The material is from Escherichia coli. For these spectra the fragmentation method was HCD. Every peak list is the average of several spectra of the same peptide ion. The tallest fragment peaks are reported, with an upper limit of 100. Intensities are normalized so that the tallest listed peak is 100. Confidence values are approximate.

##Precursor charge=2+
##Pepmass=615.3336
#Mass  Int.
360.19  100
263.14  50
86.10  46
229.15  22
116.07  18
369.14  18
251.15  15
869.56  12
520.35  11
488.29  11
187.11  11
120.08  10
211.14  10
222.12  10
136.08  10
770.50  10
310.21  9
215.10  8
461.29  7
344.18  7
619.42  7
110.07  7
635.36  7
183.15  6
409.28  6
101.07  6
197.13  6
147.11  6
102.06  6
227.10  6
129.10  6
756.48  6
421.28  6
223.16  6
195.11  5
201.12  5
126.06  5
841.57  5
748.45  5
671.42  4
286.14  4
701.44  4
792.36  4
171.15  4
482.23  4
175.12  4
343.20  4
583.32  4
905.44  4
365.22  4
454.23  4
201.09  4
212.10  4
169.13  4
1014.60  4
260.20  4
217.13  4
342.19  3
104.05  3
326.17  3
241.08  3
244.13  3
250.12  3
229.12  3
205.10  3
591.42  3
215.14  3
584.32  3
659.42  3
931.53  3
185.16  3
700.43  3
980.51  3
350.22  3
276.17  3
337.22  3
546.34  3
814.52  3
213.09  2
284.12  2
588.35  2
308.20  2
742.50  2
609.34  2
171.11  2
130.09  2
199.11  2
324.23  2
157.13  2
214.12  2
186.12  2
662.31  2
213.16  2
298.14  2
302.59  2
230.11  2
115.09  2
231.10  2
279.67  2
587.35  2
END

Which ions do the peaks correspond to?
immonium L/I	86.10
immonium Q	101.07
immonium E	102.06
immonium M	104.05
immonium F	120.08
y1-H2O	129.10
y1-NH3	130.09
y1	147.11
a2	213.09
b2	241.08
y2	260.20
b3	369.14
a4	454.23
b4	482.23
y4	488.29
y5	635.36
y6	748.45

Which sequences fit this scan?
E[Glu->pyro-Glu]EQILFPMIK
ID confidence: firm, 99%
Runners-up: nothing close

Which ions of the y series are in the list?
y1, y2, y4, y5 and y6.

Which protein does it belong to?
Iron-sulfur cluster repair protein YtfE (ytfE, P69506), residues 133 to 142.

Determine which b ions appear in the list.
b2, b3 and b4.

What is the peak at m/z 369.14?
m/z 369.14: b3, the first 3 residues (EEQ), charge 1+.